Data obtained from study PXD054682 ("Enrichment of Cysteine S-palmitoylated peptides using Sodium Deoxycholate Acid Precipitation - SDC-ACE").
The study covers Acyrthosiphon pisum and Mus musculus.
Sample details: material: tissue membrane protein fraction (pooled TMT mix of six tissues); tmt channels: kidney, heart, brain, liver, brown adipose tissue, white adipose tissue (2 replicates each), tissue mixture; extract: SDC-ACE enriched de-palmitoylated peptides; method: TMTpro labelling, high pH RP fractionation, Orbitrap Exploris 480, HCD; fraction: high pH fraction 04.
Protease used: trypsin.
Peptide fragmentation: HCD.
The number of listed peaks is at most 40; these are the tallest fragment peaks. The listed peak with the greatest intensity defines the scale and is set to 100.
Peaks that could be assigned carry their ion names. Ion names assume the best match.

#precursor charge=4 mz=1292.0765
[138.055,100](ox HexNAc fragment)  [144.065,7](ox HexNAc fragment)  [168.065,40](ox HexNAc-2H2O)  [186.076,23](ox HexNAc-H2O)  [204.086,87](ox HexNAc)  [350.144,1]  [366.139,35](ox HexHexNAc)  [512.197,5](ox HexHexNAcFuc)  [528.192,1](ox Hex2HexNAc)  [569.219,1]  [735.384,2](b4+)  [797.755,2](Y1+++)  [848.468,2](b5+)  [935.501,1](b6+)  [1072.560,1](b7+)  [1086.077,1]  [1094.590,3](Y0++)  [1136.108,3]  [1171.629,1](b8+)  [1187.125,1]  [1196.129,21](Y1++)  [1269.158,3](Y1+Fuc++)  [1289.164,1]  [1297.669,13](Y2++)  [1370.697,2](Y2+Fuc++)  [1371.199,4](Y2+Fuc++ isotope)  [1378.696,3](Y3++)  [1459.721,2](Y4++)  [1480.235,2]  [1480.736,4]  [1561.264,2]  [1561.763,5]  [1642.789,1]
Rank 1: [TMTpro]-EATEISHVLLC[Carbamidomethyl]NITQR carrying about 2977 Da of N-glycan of unsettled composition (prob. 0.90)
Measured neutral mass: 5164.277 Da